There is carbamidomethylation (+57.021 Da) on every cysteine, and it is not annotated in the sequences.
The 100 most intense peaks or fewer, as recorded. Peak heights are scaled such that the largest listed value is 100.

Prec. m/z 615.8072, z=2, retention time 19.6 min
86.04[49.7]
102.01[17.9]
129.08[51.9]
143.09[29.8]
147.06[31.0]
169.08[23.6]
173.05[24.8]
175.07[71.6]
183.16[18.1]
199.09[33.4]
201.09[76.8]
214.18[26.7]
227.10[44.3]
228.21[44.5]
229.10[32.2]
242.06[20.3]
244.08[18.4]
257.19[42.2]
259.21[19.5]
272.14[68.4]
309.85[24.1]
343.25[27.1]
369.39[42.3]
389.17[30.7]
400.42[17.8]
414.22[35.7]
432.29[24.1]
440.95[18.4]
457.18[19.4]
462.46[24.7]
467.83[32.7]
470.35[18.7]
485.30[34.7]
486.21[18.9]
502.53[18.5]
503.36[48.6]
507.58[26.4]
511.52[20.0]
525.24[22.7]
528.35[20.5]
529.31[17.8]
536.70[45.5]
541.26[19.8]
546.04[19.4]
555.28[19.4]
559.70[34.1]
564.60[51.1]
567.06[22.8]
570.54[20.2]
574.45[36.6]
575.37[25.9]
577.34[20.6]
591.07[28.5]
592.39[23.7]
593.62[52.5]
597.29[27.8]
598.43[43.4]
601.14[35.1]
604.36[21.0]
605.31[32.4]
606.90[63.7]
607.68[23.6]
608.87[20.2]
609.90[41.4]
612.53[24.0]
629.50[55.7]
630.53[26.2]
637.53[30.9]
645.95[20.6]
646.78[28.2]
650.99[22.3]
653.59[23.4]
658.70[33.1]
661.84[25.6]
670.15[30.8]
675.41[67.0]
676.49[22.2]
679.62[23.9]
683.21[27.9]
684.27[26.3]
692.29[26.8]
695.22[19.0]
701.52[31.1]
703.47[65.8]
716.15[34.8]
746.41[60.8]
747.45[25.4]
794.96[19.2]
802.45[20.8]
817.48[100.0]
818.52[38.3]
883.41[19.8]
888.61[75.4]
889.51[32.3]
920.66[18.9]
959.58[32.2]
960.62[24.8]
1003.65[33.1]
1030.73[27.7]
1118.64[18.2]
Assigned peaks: 817.48 [y9], 201.09 [b2], 888.61 [y10], 175.07 [y1], 272.14 [b3], 675.41 [y7], 606.90 [precursor-H2O^2], 746.41 [y8], 503.36 [y5], 818.52 [y9 isotope], 414.22 [b5], 485.30 [b6], 889.51 [y10 isotope], 959.58 [y11], 343.25 [b4], 747.45 [y8 isotope], 173.05 [a2], 960.62 [y11 isotope], 432.29 [y4], 676.49 [y7 isotope], 604.36 [y6], 457.18 [a6], 244.08 [a3], 183.16 [b2-H2O]
Candidate peptides:
1. AEAAAAAATAAADR | secure, 99%
Chemical formula: C49H83N17O20; Intensity explained: 32%; Cleavages seen: 10 of 13; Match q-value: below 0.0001; Source protein: non-specific serine/threonine protein kinase (TGME49_289050, S8EWT9); Species: Toxoplasma gondii; Measured neutral mass: 1229.600 Da; Order taken from the database: A1-E2, A11-D13

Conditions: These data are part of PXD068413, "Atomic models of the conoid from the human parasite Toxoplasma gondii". The sample originates from Toxoplasma gondii. enzyme=trypsin. MS/MS acquired on Orbitrap Eclipse. Fragment m/z values are accurate only to about 0.5.